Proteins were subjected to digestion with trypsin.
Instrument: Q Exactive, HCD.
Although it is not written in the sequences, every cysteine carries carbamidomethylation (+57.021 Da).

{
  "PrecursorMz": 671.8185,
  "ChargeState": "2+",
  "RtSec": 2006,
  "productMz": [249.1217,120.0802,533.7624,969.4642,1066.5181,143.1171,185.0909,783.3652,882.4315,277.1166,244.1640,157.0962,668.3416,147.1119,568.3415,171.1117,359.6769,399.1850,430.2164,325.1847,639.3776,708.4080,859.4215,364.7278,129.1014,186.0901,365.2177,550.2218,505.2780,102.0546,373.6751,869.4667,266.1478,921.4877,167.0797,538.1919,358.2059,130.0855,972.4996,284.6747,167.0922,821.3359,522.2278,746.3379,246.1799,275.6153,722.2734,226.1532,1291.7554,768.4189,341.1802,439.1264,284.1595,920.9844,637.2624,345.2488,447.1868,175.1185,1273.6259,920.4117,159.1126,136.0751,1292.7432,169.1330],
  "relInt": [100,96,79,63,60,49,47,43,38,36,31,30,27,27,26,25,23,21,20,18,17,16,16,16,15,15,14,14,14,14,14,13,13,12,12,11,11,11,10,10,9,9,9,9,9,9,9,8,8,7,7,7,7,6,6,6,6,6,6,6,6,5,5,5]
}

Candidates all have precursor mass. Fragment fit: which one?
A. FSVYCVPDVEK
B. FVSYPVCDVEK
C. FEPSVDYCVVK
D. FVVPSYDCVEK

FEPSVDYCVVK, option C.

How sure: 0.99
Explained peaks: a2 (249.12), imm. F (120.08), y9^2 (533.76), y8 (969.46), y9 (1066.52), internal-PS (185.09), y6 (783.37), y7 (882.43), b2 (277.12), internal-PS-CO (157.10), y5 (668.34), y1 (147.11), internal-PSVD (399.19), y1-H2O (129.10), y4 (505.28), imm. E (102.05), internal-PSV-H2O (266.15), internal-PS-H2O (167.08), internal-VDYC (538.19), y1-NH3 (130.09), y2 (246.18), internal-PSVDYC (722.27), internal-DYC (439.13), internal-PSV (284.16), y3 (345.25), imm. Y (136.08)